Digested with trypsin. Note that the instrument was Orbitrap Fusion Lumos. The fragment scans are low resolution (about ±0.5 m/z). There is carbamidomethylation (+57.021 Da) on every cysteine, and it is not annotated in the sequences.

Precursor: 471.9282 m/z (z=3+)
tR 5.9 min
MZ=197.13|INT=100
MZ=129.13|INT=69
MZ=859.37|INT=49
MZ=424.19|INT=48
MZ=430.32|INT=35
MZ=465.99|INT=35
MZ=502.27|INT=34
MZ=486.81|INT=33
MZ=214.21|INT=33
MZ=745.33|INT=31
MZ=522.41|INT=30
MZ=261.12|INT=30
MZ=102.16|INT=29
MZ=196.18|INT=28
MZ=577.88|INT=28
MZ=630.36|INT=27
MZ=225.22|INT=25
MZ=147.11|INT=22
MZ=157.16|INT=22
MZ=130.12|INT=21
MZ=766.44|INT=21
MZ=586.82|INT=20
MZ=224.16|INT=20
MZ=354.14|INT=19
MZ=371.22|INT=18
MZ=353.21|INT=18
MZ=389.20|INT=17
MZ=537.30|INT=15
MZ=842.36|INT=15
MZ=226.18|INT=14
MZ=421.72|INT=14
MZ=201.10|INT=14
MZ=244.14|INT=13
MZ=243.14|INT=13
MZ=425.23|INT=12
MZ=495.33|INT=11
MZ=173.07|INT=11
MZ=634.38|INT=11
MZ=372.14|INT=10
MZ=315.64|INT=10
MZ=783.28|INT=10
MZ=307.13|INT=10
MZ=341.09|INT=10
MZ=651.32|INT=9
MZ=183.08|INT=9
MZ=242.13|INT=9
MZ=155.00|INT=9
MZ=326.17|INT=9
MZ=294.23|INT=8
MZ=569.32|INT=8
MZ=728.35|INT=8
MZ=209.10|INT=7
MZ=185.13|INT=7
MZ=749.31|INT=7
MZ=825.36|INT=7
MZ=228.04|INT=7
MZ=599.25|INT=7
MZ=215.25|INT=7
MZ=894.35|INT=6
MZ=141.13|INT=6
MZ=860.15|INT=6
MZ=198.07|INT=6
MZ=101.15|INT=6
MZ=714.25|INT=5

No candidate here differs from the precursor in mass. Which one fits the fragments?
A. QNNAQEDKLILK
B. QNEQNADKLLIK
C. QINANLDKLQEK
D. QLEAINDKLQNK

It's D: QLEAINDKLQNK. Looking at matched b and y ions, we get 8 for A, 9 for B, 5 for C and 15 for D.

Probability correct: 99%
Assignments: {"y1-H2O": 129.13, "y7": 859.37, "b4-H2O": 424.19, "y7^2": 430.32, "prec-H2O^3": 465.99, "y4": 502.27, "y8^2": 486.81, "a2": 214.21, "y6": 745.33, "y9^2": 522.41, "y2": 261.12, "y5": 630.36, "y1": 147.11, "y10^2": 586.82, "b2-H2O": 224.16, "b3-NH3": 354.14, "b3 or y3-H2O": 371.22, "b3-H2O": 353.21, "y3": 389.20, "b5-H2O": 537.30, "y2-NH3": 244.14, "y2-H2O": 243.14, "b11^2 or y11-H2O^2": 634.38, "y5^2": 315.64, "b6-H2O": 651.32, "b2": 242.13, "b6-H2O^2": 326.17, "y6-NH3": 728.35, "b8-H2O": 894.35, "a1": 101.15}